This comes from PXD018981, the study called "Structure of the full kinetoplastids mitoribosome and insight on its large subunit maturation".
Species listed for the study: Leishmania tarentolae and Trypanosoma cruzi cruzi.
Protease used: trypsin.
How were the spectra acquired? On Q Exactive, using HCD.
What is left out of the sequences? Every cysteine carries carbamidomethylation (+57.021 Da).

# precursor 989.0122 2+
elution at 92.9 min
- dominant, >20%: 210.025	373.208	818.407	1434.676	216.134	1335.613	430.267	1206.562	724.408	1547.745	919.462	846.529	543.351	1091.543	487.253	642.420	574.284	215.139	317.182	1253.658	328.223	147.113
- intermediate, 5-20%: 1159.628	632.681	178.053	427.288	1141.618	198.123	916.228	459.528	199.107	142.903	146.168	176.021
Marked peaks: 147.113 = y(1) +K; 373.208 = y(3) +PE; 487.253 = y(4) +N; 574.284 = y(5) +S; 818.407 = y(7) +PF; 919.462 = y(8) +T; 1091.543 = y(10) +TA; 1206.562 = y(11) +D; 1335.613 = y(12) +E; 1434.676 = y(13) +V; 1547.745 = y(14) +L; 216.134 = b(2) +SK; 317.182 = b(3) +T; 430.267 = b(4) +L; 543.351 = b(5) +L; 642.420 = b(6) +V; 1159.628 = b(11); 198.123 = b(2)-H2O; 199.107 = b(2)-NH3; 1141.618 = b(11)-H2O; 215.139 = internal TL; 328.223 = internal TLL
What it could be:
  SKTLLVEDTATPFSNPEK 0.99
Modifications: none
Elemental formula: C87H141N21O31
Calculated monoisotopic mass: 1976.0102 Da
Error: -0.2 ppm
Explained intensity: 72%
Backbone bonds with an ion: 13 of 17
Organism: Leishmania tarentolae
Observed mass: 1976.010 Da